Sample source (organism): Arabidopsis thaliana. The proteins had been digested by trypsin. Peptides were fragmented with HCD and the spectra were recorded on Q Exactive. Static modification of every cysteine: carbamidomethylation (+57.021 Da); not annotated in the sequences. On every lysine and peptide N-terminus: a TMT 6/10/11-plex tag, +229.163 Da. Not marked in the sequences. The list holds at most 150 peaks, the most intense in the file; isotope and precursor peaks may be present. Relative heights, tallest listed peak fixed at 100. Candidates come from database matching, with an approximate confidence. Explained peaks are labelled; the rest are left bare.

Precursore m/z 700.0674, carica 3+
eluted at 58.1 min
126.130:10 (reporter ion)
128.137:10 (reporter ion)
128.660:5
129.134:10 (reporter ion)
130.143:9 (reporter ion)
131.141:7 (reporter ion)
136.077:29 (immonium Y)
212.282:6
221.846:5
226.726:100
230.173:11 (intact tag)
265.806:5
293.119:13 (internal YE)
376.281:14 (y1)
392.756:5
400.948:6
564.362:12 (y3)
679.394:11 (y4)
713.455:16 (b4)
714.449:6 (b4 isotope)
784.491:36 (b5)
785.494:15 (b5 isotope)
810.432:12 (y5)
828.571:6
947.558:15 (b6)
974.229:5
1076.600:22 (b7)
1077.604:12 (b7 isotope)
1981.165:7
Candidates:
  LIQEAYEVLMDSTK, 99%
Modifications: only the fixed ones | Explained intensity: 64% | Bonds covered: 8 of 13 | Neutral mass: 2097.180 Da